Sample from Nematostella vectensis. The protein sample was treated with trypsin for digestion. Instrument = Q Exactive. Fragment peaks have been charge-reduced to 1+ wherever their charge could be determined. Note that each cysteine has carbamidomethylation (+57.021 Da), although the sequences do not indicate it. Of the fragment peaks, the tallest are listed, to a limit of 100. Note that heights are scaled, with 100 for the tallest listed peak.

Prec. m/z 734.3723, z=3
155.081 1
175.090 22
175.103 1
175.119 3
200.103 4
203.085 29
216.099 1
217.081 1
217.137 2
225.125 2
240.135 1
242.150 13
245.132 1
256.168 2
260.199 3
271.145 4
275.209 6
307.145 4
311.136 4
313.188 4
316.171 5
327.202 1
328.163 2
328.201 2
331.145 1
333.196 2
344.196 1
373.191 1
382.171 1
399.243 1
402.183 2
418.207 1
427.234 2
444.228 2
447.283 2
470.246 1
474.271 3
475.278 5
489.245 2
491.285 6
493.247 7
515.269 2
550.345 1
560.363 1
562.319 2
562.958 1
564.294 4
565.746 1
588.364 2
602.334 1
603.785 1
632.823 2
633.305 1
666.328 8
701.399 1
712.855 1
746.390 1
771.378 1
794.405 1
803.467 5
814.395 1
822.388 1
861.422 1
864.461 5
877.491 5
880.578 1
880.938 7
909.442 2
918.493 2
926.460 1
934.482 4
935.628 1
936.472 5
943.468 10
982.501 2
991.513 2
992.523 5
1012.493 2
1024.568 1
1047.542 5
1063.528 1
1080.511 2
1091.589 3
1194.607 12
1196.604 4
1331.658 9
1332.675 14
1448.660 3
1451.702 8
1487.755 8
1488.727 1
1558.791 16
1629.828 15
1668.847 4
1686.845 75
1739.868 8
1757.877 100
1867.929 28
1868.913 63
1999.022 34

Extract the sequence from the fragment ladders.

The precursor at m/z 734.3723 with charge 3+ has a neutral mass of 2200.095 Da.

Take water plus a proton (19.018) as the start and read the y series from the C-terminus:
y2 275.209: +256.191 = a gap consistent with K + K
y4 491.285: +216.076 = possibly D + T, or E + S (order not shown)
y5 562.319: +71.034 = A
y7 803.467: +241.148 = possibly L/I + Q (order not shown)
y8 918.493: +115.026 = D
y9 1047.542: +129.049 = E
y10 1194.607: +147.065 = F
y11 1331.658: +137.051 = H
y ion 1487.755: +156.097 = possibly R, or G + V (order not shown)
y ion 1558.791: +71.036 = A
y ion 1629.828: +71.037 = A
y ion 1686.845: +57.017 = G
y ion 1757.877: +71.032 = A
y ion 1999.022: +241.145 = possibly L/I + Q (order not shown)
Remaining mass between the last y ion and MH+: 202.08 = possibly A + M, or T + T (order not shown)

b ions read from the N-terminal end; the starting point is a proton (1.007):
b2 203.085: +202.078 = possibly A + M, or D + S, or T + T (order not shown)
b3 316.171: +113.086 = L/I
b4 444.228: +128.057 = Q
b5 515.269: +71.041 = A
b ion 771.378: +256.109 = a gap consistent with Q + Q

Given the precursor mass, the b ion at 771.378 and the y ion at 1487.755 break bonds that are 57.02 apart: G
Given the precursor mass, the b ion at 771.378 and the y ion at 1331.658 break bonds that are 99.07 apart: V

Together the steps give (202.078 Da)LQAGAAGVHFED(241.148 Da)A(216.076 Da)(256.191 Da), with each open stretch written as its mass. Mass does not tell L from I, so L stands for either.

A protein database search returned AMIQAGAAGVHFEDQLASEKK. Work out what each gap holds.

The gap of 202.078 is AM, calculated 202.078.
The gap of 241.148 is QL, calculated 241.143.
The gap of 216.076 is SE, calculated 216.075.
The gap of 256.191 is KK, calculated 256.190.
The whole peptide comes to 2200.095 Da, against 2200.095 measured.

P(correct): 99%
Assignments:
275.209  y2
491.285  y4
562.319  y5
803.467  y7
918.493  y8
1047.542  y9
1194.607  y10
1331.658  y11
666.328  y11^2+
1487.755  y13
1558.791  y14
1629.828  y15
1686.845  y16
1757.877  y17
943.468  y18^2+
1999.022  y19
203.085  b2
316.171  b3
444.228  b4
515.269  b5
771.378  b9
1668.847  y16-H2O
1739.868  y17-H2O
1867.929  y18-H2O
1868.913  y18-NH3
934.482  y18-H2O^2+
991.513  y19-NH3^2+
633.305  b13-H2O^2+
175.090  a2
200.103  QA internal
217.081  SE internal
217.137  MI-CO internal
242.150  IQ internal
245.132  MI internal
313.188  IQA internal
328.163  QAGA internal
373.191  MIQ internal